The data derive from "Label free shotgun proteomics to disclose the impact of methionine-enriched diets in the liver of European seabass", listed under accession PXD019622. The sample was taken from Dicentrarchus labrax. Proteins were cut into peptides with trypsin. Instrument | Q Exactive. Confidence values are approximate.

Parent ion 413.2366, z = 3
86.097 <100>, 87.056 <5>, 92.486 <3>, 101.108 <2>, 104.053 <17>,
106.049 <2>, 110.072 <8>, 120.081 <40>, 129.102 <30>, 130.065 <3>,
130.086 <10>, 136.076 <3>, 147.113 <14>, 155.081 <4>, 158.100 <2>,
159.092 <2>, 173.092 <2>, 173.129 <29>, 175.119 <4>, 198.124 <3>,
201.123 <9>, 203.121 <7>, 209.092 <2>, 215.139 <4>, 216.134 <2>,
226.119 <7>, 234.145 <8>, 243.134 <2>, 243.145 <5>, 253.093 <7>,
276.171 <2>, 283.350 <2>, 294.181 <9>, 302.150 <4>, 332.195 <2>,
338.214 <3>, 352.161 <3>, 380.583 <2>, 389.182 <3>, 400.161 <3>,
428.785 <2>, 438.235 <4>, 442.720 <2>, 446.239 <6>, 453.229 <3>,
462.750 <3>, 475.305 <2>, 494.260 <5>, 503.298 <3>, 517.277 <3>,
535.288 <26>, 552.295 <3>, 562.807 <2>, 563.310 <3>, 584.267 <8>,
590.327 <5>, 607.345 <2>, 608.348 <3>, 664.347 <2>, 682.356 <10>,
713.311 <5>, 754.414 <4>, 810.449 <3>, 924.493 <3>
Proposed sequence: ISLNKFPGFSK - 0.99
Formula: C59H92N14O15
Calculated monoisotopic mass: 1236.6867 Da
Share of listed intensity explained: 68%
Backbone bonds with an ion: 9 of 10
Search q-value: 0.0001
Protein match: Sorting nexin (snx9b, A0A8C4GTW9)
Taxon: Dicentrarchus labrax
Neutral mass: 1236.688 Da
Annotated peaks: 147.113: y1 +K, 234.145: y2 +S, 438.235: y4 +GF, 535.288: y5 +P, 682.356: y6 +F, 810.449: y7 +K, 924.493: y8 +N, 462.750: y8²⁺, 562.807: y10²⁺ +SL, 201.123: b2 +IS, 129.102: y1-H2O, 130.086: y1-NH3, 216.134: y2-H2O, 517.277: y5-H2O, 664.347: y6-H2O, 173.129: a2, 155.081: internal PG, 243.145: internal NK, 276.171: internal KF, 302.150: internal FPG, 389.182: internal PGFS, 503.298: internal LNKF, 86.097: L/I immonium, 87.056: N immonium, 101.108: K immonium, 120.081: F immonium, 563.310: y10²⁺ isotope